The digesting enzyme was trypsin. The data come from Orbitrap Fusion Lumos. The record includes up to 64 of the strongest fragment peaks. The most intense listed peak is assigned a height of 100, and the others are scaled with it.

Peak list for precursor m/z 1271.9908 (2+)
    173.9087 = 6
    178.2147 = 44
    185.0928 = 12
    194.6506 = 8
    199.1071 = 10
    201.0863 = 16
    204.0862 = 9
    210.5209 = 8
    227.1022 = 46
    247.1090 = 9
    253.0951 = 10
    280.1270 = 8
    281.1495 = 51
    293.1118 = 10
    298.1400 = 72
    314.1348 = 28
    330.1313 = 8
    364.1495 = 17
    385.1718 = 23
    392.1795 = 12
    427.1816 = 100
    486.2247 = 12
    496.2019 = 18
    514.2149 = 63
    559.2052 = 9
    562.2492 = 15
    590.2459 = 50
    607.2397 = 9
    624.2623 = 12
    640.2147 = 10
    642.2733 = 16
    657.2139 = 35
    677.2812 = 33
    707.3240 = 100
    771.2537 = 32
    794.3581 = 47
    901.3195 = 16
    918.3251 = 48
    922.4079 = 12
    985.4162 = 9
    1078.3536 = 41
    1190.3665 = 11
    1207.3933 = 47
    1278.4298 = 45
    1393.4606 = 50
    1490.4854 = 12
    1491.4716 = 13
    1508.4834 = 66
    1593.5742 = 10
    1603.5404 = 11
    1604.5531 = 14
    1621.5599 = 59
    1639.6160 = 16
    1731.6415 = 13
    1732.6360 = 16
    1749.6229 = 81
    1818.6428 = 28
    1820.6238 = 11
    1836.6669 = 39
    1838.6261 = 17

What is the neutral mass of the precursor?
Mass (neutral) 2541.967 Da, computed as (m/z − 1.00728) × 2.

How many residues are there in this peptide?
22 residues long.

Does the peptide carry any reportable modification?
Yes, it bears carbamidomethylation on C9.

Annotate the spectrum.
* 281.1495 = y2
* 707.3240 = y6
* 794.3581 = y7
* 922.4079 = y8
* 253.0951 = b2
* 657.2139 = b6
* 771.2537 = b7
* 918.3251 = b8
* 1078.3536 = b9
* 1207.3933 = b10
* 1278.4298 = b11
* 1393.4606 = b12
* 1508.4834 = b13
* 1621.5599 = b14
* 1749.6229 = b15
* 1836.6669 = b16
* 392.1795 = y3-18
* 1190.3665 = b10-17
* 1490.4854 = b13-18
* 1491.4716 = b13-17
* 1603.5404 = b14-18
* 1604.5531 = b14-17
* 1818.6428 = b16-18
* 1593.5742 = a14
* 185.0928 = SP internal
* 199.1071 = PE-28 internal
* 201.0863 = EA internal
* 227.1022 = PE internal
* 280.1270 = PEA-18 internal
* 293.1118 = EY internal
* 298.1400 = PEA internal
* 314.1348 = SPE internal
* 330.1313 = EAE internal
* 364.1495 = AEY internal
* 385.1718 = SPEA internal
* 427.1816 = PEAE internal
* 590.2459 = PEAEY internal

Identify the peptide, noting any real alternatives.
HDDSSDNFC(cam)EADDIQSPEAEYV
P(correct): 0.99

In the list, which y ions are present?
y2, y6, y7 and y8.

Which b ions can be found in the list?
b2, b6, b7, b8, b9, b10, b11, b12, b13, b14, b15 and b16.

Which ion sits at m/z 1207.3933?
m/z 1207.3933 represents b10, namely the first 10 residues (HDDSSDNFCE), charge 1+.